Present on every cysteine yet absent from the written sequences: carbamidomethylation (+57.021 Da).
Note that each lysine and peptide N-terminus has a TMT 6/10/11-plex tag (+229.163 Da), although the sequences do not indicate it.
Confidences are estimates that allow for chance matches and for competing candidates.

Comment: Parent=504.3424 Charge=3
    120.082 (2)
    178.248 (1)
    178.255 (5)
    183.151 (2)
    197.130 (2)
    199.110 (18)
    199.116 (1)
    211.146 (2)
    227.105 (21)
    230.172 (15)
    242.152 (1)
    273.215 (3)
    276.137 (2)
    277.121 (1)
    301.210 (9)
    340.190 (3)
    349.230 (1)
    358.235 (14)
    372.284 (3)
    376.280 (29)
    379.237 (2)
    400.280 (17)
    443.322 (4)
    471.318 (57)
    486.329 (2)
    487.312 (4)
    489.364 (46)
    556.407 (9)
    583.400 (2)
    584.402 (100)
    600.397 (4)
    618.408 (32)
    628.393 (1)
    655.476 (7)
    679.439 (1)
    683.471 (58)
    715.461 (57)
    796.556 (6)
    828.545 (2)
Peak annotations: 183.151: internal-LP-28 | 199.110: internal-PE-28 | 211.146: internal-LP | 227.105: internal-PE | 230.172: cleaved tag | 273.215: a1 | 301.210: b1 | 340.190: internal-LPE | 349.230: y4-18(2+) | 358.235: y4(2+) | 372.284: a2 | 376.280: y1 | 400.280: b2 | 443.322: a3 | 471.318: b3 | 489.364: y2 | 556.407: a4 | 584.402: b4 | 600.397: y3-18 | 618.408: y3 | 655.476: a5 | 683.471: b5 | 715.461: y4 | 796.556: b6 | 828.545: y5
Suggested sequence: AVALVLPELK
Conf.: almost certain, 99%
Elemental formula: C66[13C]8H129N13[15N]2O17
Calculated monoisotopic mass: 1509.9900 Da
Matched intensity: 95%
Organism: Desulfitobacterium hafniense
Measured neutral mass: 1510.005 Da
Order not fixed by the main ion series: none

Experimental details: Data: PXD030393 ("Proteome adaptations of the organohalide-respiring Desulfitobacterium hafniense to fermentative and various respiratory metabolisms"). The sample was sourced from Desulfitobacterium hafniense DCB-2. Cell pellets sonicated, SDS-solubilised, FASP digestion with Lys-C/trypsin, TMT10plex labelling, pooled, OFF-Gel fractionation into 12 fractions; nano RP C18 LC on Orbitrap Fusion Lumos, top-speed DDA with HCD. Experimental condition: strain: DCB-2; material: cells; extract: OFF-Gel peptide fraction; fraction: 05. Proteolytic enzyme: trypsin. Fragmentation was carried out by HCD, with Orbitrap Fusion Lumos as the instrument.